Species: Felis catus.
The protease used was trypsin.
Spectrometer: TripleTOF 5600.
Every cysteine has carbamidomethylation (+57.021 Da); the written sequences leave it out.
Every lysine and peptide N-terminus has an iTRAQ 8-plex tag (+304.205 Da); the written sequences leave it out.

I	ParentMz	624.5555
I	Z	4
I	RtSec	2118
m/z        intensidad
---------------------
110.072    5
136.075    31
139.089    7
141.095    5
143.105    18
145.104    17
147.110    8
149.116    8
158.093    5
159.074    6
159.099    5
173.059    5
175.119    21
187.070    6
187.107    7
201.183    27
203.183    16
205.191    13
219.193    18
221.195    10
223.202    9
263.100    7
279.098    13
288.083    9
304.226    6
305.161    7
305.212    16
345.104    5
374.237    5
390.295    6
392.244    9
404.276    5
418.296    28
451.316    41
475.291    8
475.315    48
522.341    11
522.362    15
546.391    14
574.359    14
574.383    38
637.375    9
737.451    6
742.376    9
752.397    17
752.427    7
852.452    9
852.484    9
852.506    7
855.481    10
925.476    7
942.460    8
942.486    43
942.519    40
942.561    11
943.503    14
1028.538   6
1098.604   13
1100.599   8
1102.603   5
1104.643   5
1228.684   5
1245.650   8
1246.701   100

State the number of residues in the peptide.
It contains 18 residues.

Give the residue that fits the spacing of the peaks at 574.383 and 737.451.
A gap of 163.068 fits tyrosine (Y), residue mass 163.063.

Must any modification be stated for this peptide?
No reportable modification.

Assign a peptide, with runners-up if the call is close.
- LGVYDADGDGDFDVDDAK | 99%

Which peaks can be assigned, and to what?
  451.316 y1
  522.362 y2
  637.375 y3
  752.397 y4
  418.296 b1
  475.315 b2
  574.383 b3
  737.451 b4
  852.484 b5
  390.295 a1
  546.391 a3
  288.083 int(DGD)
  345.104 int(DGDG)
  136.075 Y immonium
  305.212 cleaved tag